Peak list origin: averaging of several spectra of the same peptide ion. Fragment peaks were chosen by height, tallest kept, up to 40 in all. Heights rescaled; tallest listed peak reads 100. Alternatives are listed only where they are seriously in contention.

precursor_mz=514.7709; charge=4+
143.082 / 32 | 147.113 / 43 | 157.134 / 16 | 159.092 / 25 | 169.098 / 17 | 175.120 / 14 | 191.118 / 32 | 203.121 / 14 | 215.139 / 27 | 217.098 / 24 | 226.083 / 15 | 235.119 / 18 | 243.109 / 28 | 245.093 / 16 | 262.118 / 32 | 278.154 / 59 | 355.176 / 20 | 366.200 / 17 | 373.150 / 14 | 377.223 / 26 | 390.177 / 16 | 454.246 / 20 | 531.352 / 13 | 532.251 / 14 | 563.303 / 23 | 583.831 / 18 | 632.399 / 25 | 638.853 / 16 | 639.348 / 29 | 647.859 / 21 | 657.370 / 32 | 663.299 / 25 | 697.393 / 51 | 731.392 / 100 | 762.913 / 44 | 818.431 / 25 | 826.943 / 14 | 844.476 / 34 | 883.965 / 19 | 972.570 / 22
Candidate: AAFNQMVQGHKLPAWVMK 0.99
Protein: Inhibitor of vertebrate lysozyme (ivy, P0AD59)
Location: 45-62
Protein's organism: Escherichia coli
Peak labels:
b2: 143.08
y1: 147.11
W immonium: 159.09
int(PA): 169.10
int(NQ): 243.11
int(FN): 262.12
y2: 278.15
int(PAW): 355.18
y6++: 366.20
y3: 377.22
int(FNQ): 390.18
int(PAWV): 454.25
b5: 532.25
y4: 563.30
y10++: 583.83
y11-NH3++: 639.35
y11++: 647.86
b6: 663.30
y12++: 697.39
y6: 731.39
y13++: 762.91
y14-NH3++: 818.43
y14++: 826.94
y7: 844.48
y15++: 883.97
y8: 972.57

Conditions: Sample from Escherichia coli. The experiment used HCD for fragmentation.